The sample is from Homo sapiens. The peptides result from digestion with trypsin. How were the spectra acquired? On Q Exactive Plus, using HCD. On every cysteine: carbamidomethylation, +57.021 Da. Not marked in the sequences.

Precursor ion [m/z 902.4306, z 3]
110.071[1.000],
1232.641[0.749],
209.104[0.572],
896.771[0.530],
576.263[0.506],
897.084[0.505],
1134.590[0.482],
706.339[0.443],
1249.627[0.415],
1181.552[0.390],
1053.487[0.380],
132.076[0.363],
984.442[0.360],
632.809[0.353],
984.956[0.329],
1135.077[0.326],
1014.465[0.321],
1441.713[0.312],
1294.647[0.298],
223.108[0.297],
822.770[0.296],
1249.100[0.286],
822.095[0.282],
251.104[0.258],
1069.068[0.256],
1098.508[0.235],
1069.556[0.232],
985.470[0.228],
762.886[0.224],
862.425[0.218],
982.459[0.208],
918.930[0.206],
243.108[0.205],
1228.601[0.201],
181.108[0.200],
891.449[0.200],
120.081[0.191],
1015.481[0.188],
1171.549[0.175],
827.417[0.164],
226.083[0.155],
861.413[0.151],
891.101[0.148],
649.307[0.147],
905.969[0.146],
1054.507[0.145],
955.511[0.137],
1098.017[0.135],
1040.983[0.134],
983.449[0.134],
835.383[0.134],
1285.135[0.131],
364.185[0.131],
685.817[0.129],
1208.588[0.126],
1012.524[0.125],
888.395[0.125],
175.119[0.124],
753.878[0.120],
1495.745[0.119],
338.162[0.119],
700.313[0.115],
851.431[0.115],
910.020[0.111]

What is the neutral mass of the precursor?
2704.270 Da; that is (m/z − 1.00728) times 3.

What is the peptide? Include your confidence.
HAFQTTEAQHLFLQAFWQTMNR
Assignment confidence: 0.90

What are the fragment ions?
- 110.071: imm(H)
- 120.081: imm(F)
- 175.119: y1
- 181.108: a2
- 209.104: b2
- 338.162: b3-H2O
- 576.263: b10++
- 632.809: b11++
- 649.307: y5
- 706.339: b12++
- 753.878: b13-H2O++
- 762.886: b13++
- 835.383: y6
- 862.425: b15++
- 896.771: parent-NH3+++
- 982.459: y7
- 1014.465: b9
- 1053.487: y8
- 1181.552: y9
- 1249.100: y20++
- 1294.647: y10
- 1441.713: y11

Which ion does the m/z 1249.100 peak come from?
The peak at m/z 1249.100 is assigned to y20++, which represents the last 20 residues (FQTTEAQHLFLQAFWQTMNR), charge 2+.

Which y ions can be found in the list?
y1, y5, y6, y7, y8, y9, y10, y11 and y20.

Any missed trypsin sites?
The peptide contains none.

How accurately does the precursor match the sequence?
m/z (calc) = 902.4396; error = -9.9 ppm.